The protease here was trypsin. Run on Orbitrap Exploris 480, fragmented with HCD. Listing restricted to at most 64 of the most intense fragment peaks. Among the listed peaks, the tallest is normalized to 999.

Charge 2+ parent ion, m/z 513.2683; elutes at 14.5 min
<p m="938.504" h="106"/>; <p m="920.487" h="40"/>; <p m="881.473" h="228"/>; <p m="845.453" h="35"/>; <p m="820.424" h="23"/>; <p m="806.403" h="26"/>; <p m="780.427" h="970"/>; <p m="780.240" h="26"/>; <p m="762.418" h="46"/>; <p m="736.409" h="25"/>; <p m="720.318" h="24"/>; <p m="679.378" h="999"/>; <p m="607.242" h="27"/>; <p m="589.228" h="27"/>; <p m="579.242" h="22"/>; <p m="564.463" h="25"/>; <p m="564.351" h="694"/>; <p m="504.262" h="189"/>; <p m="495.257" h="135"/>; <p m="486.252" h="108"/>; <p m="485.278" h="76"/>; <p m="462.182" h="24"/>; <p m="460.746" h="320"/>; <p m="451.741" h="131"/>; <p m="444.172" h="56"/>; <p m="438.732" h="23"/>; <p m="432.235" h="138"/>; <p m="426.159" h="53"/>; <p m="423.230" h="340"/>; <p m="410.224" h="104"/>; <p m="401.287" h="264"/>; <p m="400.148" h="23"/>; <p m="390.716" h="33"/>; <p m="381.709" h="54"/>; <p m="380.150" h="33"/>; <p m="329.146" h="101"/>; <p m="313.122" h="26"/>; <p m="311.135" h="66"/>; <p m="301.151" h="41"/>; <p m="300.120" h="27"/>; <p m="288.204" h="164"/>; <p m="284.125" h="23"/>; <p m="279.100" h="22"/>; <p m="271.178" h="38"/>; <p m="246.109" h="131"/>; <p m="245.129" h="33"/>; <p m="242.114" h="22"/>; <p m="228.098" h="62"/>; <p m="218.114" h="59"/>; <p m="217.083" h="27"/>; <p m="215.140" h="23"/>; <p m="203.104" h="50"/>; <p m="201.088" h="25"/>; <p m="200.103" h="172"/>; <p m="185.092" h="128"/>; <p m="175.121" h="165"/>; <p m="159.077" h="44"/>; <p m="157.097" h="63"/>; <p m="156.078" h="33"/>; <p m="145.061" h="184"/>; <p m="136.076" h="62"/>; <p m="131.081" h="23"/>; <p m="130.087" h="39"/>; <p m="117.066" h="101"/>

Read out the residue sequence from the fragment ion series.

In neutral form, the 2+ precursor at m/z 513.2683 has a mass of 1024.522 Da.

y series, read from the C-terminus, beginning at water plus a proton (19.018):
y1 175.121: +156.103 = R
y2 288.204: +113.083 = L/I
y3 401.287: +113.083 = L/I
y4 564.351: +163.064 = Y
y5 679.378: +115.027 = D
y6 780.427: +101.049 = T
y7 881.473: +101.046 = T
Beyond the last y ion, up to the whole peptide (MH+): 144.06 = possibly G + S

The b series goes from the N-terminus, and its starting value is a proton (1.007):
b2 145.061: +144.054 = possibly G + S
b3 246.109: +101.048 = T
b5 462.182: +216.073 = possibly D + T, or E + S

Reading, N- to C-terminus: [144.054]TTDYLLR (unresolved stretches are given as masses). L stands for leucine or isoleucine, which have the same mass.

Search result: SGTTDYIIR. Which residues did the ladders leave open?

144.054 = SG (calculated 144.053)
Its calculated mass is 1024.519 Da, and the precursor gives 1024.522.

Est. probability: 0.99
Ion assignments:
| m/z | ion |
|---|---|
| 175.121 | y1 +R |
| 288.204 | y2 +I |
| 401.287 | y3 +I |
| 564.351 | y4 +Y |
| 679.378 | y5 +D |
| 780.427 | y6 +T |
| 390.716 | y6^2 |
| 881.473 | y7 +T |
| 145.061 | b2 +SG |
| 246.109 | b3 +T |
| 462.182 | b5 +TD |
| 271.178 | y2-NH3 |
| 762.418 | y6-H2O |
| 381.709 | y6-H2O^2 |
| 432.235 | y7-H2O^2 |
| 920.487 | y8-H2O |
| 460.746 | y8-H2O^2 |
| 228.098 | b3-H2O |
| 329.146 | b4-H2O |
| 444.172 | b5-H2O |
| 607.242 | b6-H2O |
| 720.318 | b7-H2O |
| 117.066 | a2 |
| 218.114 | a3 |
| 504.262 | p-H2O^2 |
| 131.081 | internal GT-CO |
| 159.077 | internal GT |
| 185.092 | internal TT-H2O |
| 203.104 | internal TT |
| 217.083 | internal TD |
| 279.100 | internal DY |
| 136.076 | Y immonium |